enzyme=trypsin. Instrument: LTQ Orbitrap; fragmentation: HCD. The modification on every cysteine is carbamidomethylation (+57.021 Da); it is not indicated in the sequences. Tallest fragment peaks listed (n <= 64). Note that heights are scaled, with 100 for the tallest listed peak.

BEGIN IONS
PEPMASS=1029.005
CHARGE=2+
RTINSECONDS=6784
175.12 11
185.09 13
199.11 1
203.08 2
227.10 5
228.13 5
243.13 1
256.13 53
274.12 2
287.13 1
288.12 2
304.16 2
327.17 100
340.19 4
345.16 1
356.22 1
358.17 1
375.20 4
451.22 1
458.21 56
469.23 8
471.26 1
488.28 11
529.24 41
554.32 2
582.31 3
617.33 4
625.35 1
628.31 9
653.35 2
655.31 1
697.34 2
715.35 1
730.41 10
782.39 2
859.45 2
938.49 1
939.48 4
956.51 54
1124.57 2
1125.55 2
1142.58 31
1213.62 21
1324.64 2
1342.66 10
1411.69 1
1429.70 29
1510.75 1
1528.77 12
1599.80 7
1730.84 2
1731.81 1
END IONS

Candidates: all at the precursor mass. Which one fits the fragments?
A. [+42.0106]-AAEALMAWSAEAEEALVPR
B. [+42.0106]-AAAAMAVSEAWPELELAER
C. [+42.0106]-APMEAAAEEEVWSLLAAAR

B: [+42.0106]-AAAAMAVSEAWPELELAER. How many b and y ions match? 2 for A, 22 for B and 1 for C.

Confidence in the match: confident
Explained peaks:
y1: 175.12
b2: 185.09
int(PE-CO): 199.11
int(AM): 203.08
int(PE): 227.10
a3: 228.13
int(EL): 243.13
b3: 256.13
int(AAM): 274.12
y2-NH3: 287.13
int(SEA): 288.12
y2: 304.16
b4: 327.17
int(PEL): 340.19
int(AAAM): 345.16
int(LEL): 356.22
y3-NH3: 358.17
y3: 375.20
b5: 458.21
int(PELE): 469.23
y4-NH3: 471.26
y4: 488.28
b6: 529.24
int(PELEL): 582.31
y5: 617.33
b7: 628.31
int(PELELA): 653.35
b8-H2O: 697.34
b8: 715.35
y6: 730.41
y7: 859.45
y8-H2O: 938.49
y8-NH3: 939.48
y8: 956.51
y9-H2O: 1124.57
y9-NH3: 1125.55
y9: 1142.58
y10: 1213.62
y11-H2O: 1324.64
y11: 1342.66
y12-H2O: 1411.69
y12: 1429.70
y13-H2O: 1510.75
y13: 1528.77
y14: 1599.80
y15: 1730.84